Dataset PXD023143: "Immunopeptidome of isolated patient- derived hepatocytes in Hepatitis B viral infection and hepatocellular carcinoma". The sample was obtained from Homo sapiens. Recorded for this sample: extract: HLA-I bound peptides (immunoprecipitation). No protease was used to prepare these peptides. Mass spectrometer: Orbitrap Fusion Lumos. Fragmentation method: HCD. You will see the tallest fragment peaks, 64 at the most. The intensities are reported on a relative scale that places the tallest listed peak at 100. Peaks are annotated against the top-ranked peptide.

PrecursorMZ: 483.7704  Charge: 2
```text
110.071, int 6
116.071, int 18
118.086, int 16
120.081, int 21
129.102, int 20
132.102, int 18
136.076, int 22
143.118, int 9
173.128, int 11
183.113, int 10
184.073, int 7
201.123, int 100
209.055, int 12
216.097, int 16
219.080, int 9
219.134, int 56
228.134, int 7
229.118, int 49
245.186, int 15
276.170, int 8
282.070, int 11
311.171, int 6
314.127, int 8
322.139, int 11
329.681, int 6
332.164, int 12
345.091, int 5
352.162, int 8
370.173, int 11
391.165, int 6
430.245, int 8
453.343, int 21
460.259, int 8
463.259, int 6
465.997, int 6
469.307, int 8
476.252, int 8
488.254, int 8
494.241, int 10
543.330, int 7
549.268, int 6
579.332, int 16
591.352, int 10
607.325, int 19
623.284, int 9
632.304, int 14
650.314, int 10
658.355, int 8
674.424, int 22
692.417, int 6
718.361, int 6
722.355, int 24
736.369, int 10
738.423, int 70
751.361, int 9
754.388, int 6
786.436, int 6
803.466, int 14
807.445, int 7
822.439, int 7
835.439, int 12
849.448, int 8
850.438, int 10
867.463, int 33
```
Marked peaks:
120.081	immonium F
132.102	y1
201.123	a2
229.118	b2
245.186	y2
332.164	internal AM[+15.9949]L
460.259	internal KAM[+15.9949]L
463.259	y4
476.252	internal EFKA
494.241	internal FKAM[+15.9949]
591.352	y5
658.355	b6-CH4SO
674.424	y6-CH4SO
722.355	b6
738.423	y6
803.466	y7-CH4SO
807.445	a7
835.439	b7
849.448	y7-H2O
850.438	y7-NH3
867.463	y7
Best match: VEFKAM[+15.9949]LI
Reliability: 0.99
Other contenders: none
Modified residues: oxidation on M6; Calculated mass: 965.5256 Da; Precursor error: +0.7 ppm; Explained intensity: 49%; Cleavages seen: 6 of 7; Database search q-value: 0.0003; Stretches of unproven order: A5-M6